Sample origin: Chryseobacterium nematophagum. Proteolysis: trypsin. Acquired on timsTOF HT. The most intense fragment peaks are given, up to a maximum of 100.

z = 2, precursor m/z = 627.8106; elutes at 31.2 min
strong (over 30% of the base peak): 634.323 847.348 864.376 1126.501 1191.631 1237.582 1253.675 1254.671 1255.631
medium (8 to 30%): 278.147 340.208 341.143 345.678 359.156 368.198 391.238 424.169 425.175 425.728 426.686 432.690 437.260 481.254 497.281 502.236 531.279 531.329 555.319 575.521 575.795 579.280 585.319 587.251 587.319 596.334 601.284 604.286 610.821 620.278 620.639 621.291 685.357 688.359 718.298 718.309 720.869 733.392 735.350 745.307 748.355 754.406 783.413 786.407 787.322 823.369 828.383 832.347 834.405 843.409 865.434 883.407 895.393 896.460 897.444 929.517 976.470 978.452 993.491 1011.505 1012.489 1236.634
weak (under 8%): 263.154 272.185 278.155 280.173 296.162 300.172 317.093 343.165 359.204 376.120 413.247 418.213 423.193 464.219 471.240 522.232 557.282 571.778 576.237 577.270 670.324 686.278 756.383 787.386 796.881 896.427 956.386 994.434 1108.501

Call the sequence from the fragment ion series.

The 2+ precursor ion, m/z 627.8106, has neutral mass 1253.607 Da.

y series from the C-terminal end, starting value H2O + H+ (19.018):
y2 278.155: +259.137 = a mass that would fit K + M
y3 391.238: +113.083 = L/I
y5 634.323: +243.085 = a mass that would fit D + Q, or E + N, or G + W
y6 733.392: +99.069 = V
y7 896.460: +163.068 = Y
y9 1126.501: +230.041 = a gap consistent with D + D
Last y ion to MH+: 128.11 = K

b series, read from the N-terminus, starting from a proton (1.007):
b ion 359.156: +358.149 = a gap of unknown composition
b ion 621.291: +262.135 = a mass that would fit V + Y
b ion 864.376: +243.085 = a mass that would fit D + Q, or E + N, or G + W
b ion 1108.501: +244.125 = a mass that would fit F + P, or L/I + M
Gap between the last b ion and the whole peptide (MH+, less water): 128.10 = K

Given the precursor mass, the b ion at 1108.501 and the y ion at 278.155 break bonds that are 131.03 apart: M

Result: K[230.041 Da]YV[243.085 Da]LMK, incomplete where a mass is shown. L stands for leucine or isoleucine, which have the same mass.

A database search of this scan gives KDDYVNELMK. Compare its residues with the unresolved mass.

DD accounts for the 230.041 gap (calc. 230.054).
NE accounts for the 243.085 gap (calc. 243.086).
Its calculated mass is 1253.596 Da, and the precursor gives 1253.607.

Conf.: 0.99
Assigned peaks: 1126.501 -> y9, 634.323 -> y5, 864.376 -> b7, 847.348 -> b7-NH3, 896.460 -> y7, 733.392 -> y6, 718.309 -> b6-NH3, 359.156 -> b3, 432.690 -> b7^2+, 621.291 -> b5, 391.238 -> y3, 341.143 -> b3-H2O, 278.155 -> y2, 1108.501 -> b9